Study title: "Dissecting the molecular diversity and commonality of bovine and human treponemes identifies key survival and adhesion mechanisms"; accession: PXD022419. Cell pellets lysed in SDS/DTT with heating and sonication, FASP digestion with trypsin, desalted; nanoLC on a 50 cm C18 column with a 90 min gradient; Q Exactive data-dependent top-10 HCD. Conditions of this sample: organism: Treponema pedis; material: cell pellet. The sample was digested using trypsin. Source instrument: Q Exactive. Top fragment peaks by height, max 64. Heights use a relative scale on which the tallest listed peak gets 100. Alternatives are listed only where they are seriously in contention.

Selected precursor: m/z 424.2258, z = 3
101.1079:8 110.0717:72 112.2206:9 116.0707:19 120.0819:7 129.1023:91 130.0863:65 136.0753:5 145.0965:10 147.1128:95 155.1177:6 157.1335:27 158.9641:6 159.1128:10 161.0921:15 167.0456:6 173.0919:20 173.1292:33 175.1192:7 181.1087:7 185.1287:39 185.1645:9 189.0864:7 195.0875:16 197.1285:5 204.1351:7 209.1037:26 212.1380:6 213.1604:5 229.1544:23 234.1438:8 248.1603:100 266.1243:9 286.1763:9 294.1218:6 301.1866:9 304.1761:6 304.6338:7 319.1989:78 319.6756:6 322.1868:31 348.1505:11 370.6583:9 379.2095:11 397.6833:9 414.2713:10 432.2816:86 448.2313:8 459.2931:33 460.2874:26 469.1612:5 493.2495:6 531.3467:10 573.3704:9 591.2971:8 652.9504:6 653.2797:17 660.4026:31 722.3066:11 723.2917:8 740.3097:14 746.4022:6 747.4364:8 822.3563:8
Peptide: IAHGC[Carbamidomethyl]NSVIATK, firm, 99%
Modifications: carbamidomethylation on C5
Elemental formula: C53H91N17O17S
Precursor error: +4.4 ppm
Share of listed intensity explained: 73%
Backbone bonds with an ion: 9 of 11
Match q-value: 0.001
Protein: Formate--tetrahydrofolate ligase (fhs, S6A2T9)
Location: 234-245
Precursor neutral mass: 1269.656 Da
Peptide ends: one end was not made by the enzyme
What each peak is: y1 +K at 147.1128 | y2 +T at 248.1603 | y3 +A at 319.1989 | y4 +I at 432.2816 | y5 +V at 531.3467 | b2 +IA at 185.1287 | b3 +H at 322.1868 | b4 +G at 379.2095 | b6 +C[Carbamidomethyl]N at 653.2797 | b7 +S at 740.3097 | b7^2+ at 370.6583 | y1-H2O at 129.1023 | y1-NH3 at 130.0863 | y2-NH3^2+ at 116.0707 | y3-H2O at 301.1866 | y4-H2O at 414.2713 | b3-H2O at 304.1761 | b7-H2O at 722.3066 | b7-NH3 at 723.2917 | b8-NH3 at 822.3563 | a2 at 157.1335 | int(AT-CO) at 145.0965 | int(AT) at 173.0919 | int(AH-CO) at 181.1087 | int(VI-CO) at 185.1645 | int(HG) at 195.0875 | int(AH) at 209.1037 | int(VI) at 213.1604 | int(AHG) at 266.1243 | int(IAT) at 286.1763 | int(HGC[Carbamidomethyl]N) at 469.1612 | K immonium at 101.1079 | H immonium at 110.0717